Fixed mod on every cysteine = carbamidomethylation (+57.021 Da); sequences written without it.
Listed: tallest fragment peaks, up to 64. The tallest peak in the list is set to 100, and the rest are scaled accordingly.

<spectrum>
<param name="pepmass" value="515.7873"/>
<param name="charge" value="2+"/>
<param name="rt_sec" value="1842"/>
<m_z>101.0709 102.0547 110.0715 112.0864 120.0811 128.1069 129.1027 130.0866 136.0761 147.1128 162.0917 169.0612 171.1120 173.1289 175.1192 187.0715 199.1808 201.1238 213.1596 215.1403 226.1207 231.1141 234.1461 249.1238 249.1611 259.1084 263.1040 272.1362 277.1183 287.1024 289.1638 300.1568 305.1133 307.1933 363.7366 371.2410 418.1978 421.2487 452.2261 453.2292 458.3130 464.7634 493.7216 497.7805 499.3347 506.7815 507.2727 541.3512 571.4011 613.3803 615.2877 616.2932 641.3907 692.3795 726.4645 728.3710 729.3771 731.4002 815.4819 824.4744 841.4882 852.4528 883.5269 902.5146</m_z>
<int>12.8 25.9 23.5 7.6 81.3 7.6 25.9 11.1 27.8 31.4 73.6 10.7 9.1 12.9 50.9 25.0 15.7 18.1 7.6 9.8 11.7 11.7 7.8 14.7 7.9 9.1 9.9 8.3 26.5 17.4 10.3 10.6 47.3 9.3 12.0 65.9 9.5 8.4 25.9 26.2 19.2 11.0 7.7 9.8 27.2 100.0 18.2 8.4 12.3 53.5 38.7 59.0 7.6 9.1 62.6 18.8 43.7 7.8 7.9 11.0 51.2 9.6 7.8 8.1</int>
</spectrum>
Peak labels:
175.1192: y1
371.2410: y3
499.3347: y4
613.3803: y5
307.1933: y5^2
726.4645: y6
363.7366: y6^2
841.4882: y7
421.2487: y7^2
305.1133: b2
418.1978: b3
287.1024: b2-H2O
162.0917: a1
277.1183: a2
506.7815: p-H2O^2
507.2727: p-NH3^2
112.0864: imm R-NH3
120.0811: imm F
Top candidate: (+42.01)-FDLNKPVR
Reliability: 0.99
Alternatives: nothing close
Modifications: acetylation on the N-terminus
Formula: C47H75N13O13
Calculated mass: 1029.5607 Da
Error: -0.7 ppm
Source protein: Rabankyrin-5 (ANKFY1, Q9P2R3)
Taxon: Homo sapiens
Looks chimeric with: EGLLYYNR/2 at m/z 514.26, with b2 187.0715, y2 289.1638, b3 300.1568, y3 452.2261, y4 615.2877, y5 728.3710

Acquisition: Sample organism: Homo sapiens. The sample was digested using trypsin. Tandem mass spectra were obtained by HCD.